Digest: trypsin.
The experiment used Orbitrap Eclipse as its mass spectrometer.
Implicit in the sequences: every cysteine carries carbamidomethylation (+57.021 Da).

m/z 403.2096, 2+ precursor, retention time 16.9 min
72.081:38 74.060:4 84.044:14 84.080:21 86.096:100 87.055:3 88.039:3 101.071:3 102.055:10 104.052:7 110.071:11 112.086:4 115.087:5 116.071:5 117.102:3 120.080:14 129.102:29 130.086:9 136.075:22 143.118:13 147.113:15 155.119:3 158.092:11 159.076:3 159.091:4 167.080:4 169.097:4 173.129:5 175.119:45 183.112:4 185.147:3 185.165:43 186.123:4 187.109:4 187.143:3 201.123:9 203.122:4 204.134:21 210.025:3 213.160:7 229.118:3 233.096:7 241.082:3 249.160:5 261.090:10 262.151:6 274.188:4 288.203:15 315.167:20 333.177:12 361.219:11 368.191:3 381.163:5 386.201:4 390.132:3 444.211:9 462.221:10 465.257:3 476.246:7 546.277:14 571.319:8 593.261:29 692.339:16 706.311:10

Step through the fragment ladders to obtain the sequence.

Precursor m/z 403.2096 at 2+ works out to 804.405 Da neutral mass.

In the y series, reading runs from the C-terminus and begins at water plus a proton (19.018):
y1 147.113: +128.095 = K
y2 204.134: +57.021 = G
y3 333.177: +129.043 = E
y4 462.221: +129.044 = E
y5 593.261: +131.040 = M
How far from the last y ion to MH+? 212.15 = a gap that could be L/I + V

Reading, N- to C-terminus: (212.15 Da)MEEGK (unresolved stretches are given as masses).

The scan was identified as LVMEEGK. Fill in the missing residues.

LV accounts for the 212.15 gap (calc. 212.152).
Calculated mass 804.405 Da; observed 804.405 Da.

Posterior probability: 0.99
Peaks accounted for: immonium V (72.081); immonium E-H2O (84.044); immonium K-NH3 (84.080); immonium L/I (86.096); immonium E (102.055); immonium M (104.052); y(1)-H2O (129.102); y(1)-NH3 (130.086); y(1) (147.113); a(2) (185.165); y(2)-H2O (186.123); y(2)-NH3 (187.109); y(2) (204.134); b(2) (213.160); int. ME-CO (233.096); int. ME (261.090); y(3)-H2O (315.167); y(3) (333.177); int. MEE (390.132); y(4)-H2O (444.211); y(4) (462.221); y(5) (593.261)